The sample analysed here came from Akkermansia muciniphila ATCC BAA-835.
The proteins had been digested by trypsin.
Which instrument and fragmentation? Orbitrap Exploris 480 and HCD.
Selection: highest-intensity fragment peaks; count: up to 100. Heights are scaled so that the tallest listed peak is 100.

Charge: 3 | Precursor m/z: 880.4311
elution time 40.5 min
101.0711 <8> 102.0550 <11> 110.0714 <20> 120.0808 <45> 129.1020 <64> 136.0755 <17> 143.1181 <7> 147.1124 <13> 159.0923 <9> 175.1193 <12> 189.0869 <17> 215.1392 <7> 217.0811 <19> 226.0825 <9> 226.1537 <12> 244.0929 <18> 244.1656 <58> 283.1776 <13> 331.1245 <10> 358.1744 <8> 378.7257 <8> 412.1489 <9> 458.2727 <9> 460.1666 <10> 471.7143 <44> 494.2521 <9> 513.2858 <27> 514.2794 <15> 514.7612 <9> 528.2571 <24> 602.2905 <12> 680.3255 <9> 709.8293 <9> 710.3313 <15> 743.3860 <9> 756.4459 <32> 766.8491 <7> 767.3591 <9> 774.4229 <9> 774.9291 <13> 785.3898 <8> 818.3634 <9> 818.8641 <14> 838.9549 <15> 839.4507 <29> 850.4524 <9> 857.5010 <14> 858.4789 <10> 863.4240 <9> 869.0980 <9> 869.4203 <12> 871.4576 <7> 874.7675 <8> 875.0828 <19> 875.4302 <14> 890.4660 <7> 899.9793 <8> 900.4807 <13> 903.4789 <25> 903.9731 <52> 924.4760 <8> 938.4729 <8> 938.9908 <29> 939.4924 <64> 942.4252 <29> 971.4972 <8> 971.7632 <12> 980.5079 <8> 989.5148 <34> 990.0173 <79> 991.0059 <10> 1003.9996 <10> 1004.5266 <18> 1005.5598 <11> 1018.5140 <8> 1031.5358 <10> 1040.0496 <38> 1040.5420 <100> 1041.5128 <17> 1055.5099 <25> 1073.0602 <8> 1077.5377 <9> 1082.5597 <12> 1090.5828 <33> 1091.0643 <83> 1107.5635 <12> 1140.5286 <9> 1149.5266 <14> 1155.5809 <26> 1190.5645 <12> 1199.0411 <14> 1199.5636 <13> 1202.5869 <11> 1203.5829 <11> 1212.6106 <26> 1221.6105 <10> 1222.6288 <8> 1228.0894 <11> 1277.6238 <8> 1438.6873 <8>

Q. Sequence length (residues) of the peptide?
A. 22 amino acid residues.

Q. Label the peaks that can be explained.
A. 102.0550: a1 | 110.0714: immonium H | 120.0808: immonium F | 129.1020: y1-H2O | 147.1124: y1 | 159.0923: immonium W | 226.1537: y2-H2O | 244.1656: y2 | 283.1776: PGK internal | 331.1245: TDN internal | 378.7257: y7++ | 471.7143: b7++ | 494.2521: b4 | 513.2858: PGKMV internal | 528.2571: b8++ | 680.3255: b5 | 709.8293: b11++ | 710.3313: y13-H2O++ | 756.4459: y7 | 766.8491: b12++ | 818.3634: b13++ | 818.8641: b13++ iso1 | 857.5010: y8 | 942.4252: b7 | 1055.5099: b8 | 1107.5635: y10 | 1202.5869: b9 | 1203.5829: b9 iso1 | 1221.6105: y11

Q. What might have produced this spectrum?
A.
- EARHWFDIFTDNCFTPGKMVPK	probable

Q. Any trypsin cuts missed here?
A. 2 altogether: after R3 and K18.

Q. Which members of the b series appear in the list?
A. b4, b5, b7, b8, b9, b11, b12 and b13.